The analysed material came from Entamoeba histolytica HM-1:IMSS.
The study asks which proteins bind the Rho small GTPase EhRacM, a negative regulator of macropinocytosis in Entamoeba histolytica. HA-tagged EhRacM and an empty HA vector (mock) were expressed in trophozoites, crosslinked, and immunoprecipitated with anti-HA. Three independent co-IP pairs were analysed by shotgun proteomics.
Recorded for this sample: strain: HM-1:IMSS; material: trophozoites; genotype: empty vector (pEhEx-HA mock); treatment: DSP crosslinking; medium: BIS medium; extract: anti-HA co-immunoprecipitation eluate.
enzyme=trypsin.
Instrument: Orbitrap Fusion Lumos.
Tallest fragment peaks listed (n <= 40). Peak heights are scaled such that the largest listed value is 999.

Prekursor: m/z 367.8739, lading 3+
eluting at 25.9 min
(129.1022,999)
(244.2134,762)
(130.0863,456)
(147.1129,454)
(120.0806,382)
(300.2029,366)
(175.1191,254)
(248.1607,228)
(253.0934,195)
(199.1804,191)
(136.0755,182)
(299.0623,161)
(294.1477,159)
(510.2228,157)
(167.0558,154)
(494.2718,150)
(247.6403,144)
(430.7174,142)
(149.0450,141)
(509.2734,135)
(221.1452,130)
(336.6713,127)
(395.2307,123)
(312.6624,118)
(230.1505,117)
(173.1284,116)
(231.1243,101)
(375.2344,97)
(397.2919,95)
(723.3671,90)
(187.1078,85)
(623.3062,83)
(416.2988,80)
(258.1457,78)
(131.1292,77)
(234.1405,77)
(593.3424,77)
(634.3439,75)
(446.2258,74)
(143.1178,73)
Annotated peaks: imm(F) at 120.08, y1-H2O at 129.10, y1-NH3 at 130.09, y1 at 147.11, y2-H2O at 230.15, b4^2+ at 247.64, y2 at 248.16, y3 at 395.23, y7^2+ at 430.72, b4 at 494.27, y4 at 509.27, b5 at 593.34, y6 at 723.37
ID: LKHDVNFTK 0.99
Calculated monoisotopic mass: 1100.5978 Da
Error: +1.8 ppm
Intensity explained: 45%
Species: Entamoeba histolytica
Neutral mass: 1100.600 Da
Residues the ladder does not order: L1-K2